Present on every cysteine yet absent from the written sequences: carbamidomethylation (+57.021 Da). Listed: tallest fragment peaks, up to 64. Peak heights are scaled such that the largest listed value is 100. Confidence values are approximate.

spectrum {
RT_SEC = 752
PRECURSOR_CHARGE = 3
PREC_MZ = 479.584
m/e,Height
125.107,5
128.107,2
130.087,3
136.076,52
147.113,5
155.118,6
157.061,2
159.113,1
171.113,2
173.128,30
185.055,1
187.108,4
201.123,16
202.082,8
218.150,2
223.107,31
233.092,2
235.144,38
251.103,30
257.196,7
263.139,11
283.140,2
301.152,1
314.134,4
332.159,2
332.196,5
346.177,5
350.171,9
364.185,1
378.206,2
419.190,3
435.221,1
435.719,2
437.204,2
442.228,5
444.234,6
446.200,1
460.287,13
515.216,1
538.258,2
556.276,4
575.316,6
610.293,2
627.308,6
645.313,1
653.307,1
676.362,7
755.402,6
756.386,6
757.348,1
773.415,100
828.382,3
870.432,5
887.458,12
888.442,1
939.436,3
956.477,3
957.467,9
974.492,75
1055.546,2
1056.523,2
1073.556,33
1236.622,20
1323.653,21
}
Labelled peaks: 147.113 = y1 +K, 218.150 = y2 +A, 332.196 = y3 +N, 460.287 = y4 +K, 575.316 = y5 +D, 676.362 = y6 +T, 773.415 = y7 +P, 887.458 = y8 +N, 444.234 = y8(2+), 974.492 = y9 +S, 1073.556 = y10 +V, 1236.622 = y11 +Y, 1323.653 = y12 +S, 201.123 = b2 +LS, 364.185 = b3 +Y, 130.087 = y1-NH3, 755.402 = y7-H2O, 756.386 = y7-NH3, 378.206 = y7-H2O(2+), 870.432 = y8-NH3, 435.719 = y8-NH3(2+), 956.477 = y9-H2O, 957.467 = y9-NH3, 1055.546 = y10-H2O, 1056.523 = y10-NH3, 346.177 = b3-H2O, 173.128 = a2, 159.113 = internal VS-CO, 187.108 = internal VS, 202.082 = internal SN, 223.107 = internal SY-CO, 233.092 = internal SY-H2O, 235.144 = internal YV-CO, 251.103 = internal SY, 263.139 = internal YV, 283.140 = internal VSN-H2O, 301.152 = internal VSN, 314.134 = internal PTD, 332.159 = internal SYV-H2O, 350.171 = internal SYV, 437.204 = internal SYVS, 442.228 = internal PTDK, 556.276 = internal PTDKN, 627.308 = internal PTDKNA, 136.076 = imm Y
Candidates, best first:
1. LSYVSNPTDKNAK (0.99)
Share of listed intensity explained: 93%; From protein: alpha-glucosidase (SMACR_05780, A0A8S8ZEP9); Position in protein: 458-470; Stretches of unproven order: none

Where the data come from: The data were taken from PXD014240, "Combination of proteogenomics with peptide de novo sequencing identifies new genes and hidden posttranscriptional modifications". Origin (species): Sordaria macrospora. Conditions of this sample: strain: R19027 (wild type); genotype: wild type; genome: PRJNA391581; material: mycelium; time: 7 days; medium: BMM liquid medium; method: trypsin digestion, pH 8. Digest: trypsin.